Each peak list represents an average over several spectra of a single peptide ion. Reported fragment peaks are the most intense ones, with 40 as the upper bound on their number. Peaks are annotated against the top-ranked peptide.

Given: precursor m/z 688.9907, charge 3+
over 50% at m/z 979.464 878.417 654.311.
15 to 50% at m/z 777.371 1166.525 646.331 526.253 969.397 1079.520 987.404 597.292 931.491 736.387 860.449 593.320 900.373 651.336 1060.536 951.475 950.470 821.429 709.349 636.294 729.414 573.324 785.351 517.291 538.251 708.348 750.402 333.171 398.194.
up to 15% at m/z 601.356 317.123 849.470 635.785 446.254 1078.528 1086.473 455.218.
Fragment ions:
| m/z | ion |
|---|---|
| 333.17 | y3 +GEK |
| 446.25 | y4 +I |
| 517.29 | y5 +A |
| 646.33 | y6 +E |
| 777.37 | y7 +M |
| 878.42 | y8 +T |
| 979.46 | y9 +T |
| 1078.53 | y10 +V |
| 398.19 | b5 |
| 455.22 | b6 +G |
| 526.25 | b7 +A |
| 597.29 | b8 +A |
| 654.31 | b9 +G |
| 785.35 | b10 +M |
| 900.37 | b11 +D |
| 987.40 | b12 +S |
| 1086.47 | b13 +V |
| 636.29 | b9-H2O |
| 969.40 | b12-H2O |
Likeliest peptide: PASAAGAAGMDSVTTMEAIGEK
Chance of being right: 99%
Molecular formula: C84H141N23O33S2; Calculated monoisotopic mass: 2063.9504 Da; Share of listed intensity explained: 55%; Bond coverage: 15 of 21; Residues the ladder does not order: P1-A5, G20-K22

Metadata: Sample species: Zea mays. Acquired with CID fragmentation.